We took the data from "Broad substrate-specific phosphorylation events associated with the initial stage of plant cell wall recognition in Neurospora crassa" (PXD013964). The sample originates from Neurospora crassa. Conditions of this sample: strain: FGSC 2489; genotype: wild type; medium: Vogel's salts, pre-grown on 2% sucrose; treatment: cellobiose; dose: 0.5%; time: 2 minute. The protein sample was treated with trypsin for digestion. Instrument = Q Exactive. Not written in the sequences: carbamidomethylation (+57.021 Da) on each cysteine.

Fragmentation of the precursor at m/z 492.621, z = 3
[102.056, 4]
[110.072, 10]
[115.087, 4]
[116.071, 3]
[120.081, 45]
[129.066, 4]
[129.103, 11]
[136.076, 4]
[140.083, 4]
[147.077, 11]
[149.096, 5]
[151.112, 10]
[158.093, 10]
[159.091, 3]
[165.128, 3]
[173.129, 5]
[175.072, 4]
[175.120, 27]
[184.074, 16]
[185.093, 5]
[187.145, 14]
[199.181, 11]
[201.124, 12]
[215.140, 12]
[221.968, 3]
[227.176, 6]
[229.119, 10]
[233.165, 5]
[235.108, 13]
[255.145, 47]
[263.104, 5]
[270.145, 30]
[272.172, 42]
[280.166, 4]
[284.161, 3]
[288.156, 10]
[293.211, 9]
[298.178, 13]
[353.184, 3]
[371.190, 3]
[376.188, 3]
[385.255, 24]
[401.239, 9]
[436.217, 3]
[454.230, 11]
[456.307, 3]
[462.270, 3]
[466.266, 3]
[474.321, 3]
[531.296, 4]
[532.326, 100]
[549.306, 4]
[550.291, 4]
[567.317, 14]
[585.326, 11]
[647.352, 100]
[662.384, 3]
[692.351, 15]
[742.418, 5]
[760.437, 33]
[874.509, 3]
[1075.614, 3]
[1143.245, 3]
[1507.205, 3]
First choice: SSLLTTLLDFLPR (prob. 0.99)
Modified residues: none
Chemical formula: C68H114N16O20
Calculated mass: 1474.8395 Da
Source protein: E3 ubiquitin-protein ligase TOM1-like (B11B22.010, Q9P4Z1)
Fragment ions:
m/z 120.081: imm F
m/z 147.077: a2
m/z 158.093: y1-NH3
m/z 173.129: int(SL-CO)
m/z 175.072: b2
m/z 175.120: y1
m/z 187.145: int(LT-CO)
m/z 199.181: int(LL-CO)
m/z 201.124: int(SL)
m/z 215.140: int(LT)
m/z 227.176: int(LL)
m/z 229.119: int(LD)
m/z 235.108: int(DF-CO)
m/z 255.145: y2-NH3
m/z 263.104: int(DF)
m/z 270.145: b3-H2O
m/z 272.172: y2
m/z 288.156: b3
m/z 376.188: int(LDF)
m/z 385.255: y3
m/z 401.239: b4
m/z 532.326: y4
m/z 585.326: b6-H2O
m/z 647.352: y5
m/z 742.418: y6-H2O
m/z 760.437: y6
m/z 1075.614: y9